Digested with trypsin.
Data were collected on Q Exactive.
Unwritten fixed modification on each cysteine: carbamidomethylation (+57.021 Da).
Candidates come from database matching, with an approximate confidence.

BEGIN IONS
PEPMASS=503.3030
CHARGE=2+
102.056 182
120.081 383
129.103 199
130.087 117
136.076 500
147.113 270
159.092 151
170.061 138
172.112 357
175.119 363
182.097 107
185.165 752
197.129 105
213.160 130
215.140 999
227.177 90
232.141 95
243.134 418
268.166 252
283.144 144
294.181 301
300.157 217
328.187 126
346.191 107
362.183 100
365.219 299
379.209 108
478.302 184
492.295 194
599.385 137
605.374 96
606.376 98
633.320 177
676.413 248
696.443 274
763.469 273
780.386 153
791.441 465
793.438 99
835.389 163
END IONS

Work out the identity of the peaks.
102.056	imm E
120.081	imm F
129.103	y1-H2O
130.087	y1-NH3
147.113	y1
215.140	a2
243.134	b2
294.181	y2
365.219	y3
478.302	y4
763.469	y7

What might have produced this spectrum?
LEATLLAFK (99%)

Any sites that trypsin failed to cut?
None were missed.

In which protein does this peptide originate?
Translation initiation factor eIF2B subunit delta (NCU01468, Q7RXW3), residues 175 to 183.

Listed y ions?
y1, y2, y3, y4 and y7.